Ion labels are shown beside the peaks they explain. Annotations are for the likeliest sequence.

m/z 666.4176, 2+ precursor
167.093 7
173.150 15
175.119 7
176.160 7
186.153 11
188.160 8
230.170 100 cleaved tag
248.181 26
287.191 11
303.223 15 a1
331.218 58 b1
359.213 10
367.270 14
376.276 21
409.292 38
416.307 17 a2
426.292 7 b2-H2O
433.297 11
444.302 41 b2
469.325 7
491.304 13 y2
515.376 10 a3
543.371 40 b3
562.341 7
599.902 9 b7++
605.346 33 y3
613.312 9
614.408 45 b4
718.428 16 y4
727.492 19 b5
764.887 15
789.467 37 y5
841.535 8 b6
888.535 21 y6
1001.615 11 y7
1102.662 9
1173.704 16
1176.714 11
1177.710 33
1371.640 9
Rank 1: [TMT6plex]-TIVAINK[TMT6plex]D - 0.99
Modified residues: a TMT 6/10/11-plex tag on the N-terminus and a TMT 6/10/11-plex tag on K7; Elemental formula: C54[13C]8H108N12[15N]2O17; Calculated mass: 1330.8226 Da; Precursor error: -1.5 ppm; Bonds covered: 7 of 7; Protein match: Electron transfer flavoprotein subunit alpha, mitochondrial (ETFA, P13804); Location: 295-302; Taxon: Homo sapiens; Neutral mass: 1330.821 Da; Order not shown by the fragments: none

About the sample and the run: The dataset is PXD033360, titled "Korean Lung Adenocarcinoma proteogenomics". Source organism: Homo sapiens. Sample conditions: material: lung tissue; clinical group: never-smoker lung adenocarcinoma without EGFR or ALK alteration; extract: tryptic peptides, high-pH reversed-phase fraction, global proteome; fraction: 10. The peptides come from proteins digested with trypsin. The peptide ions were fragmented by HCD; the mass spectrometer was Q Exactive.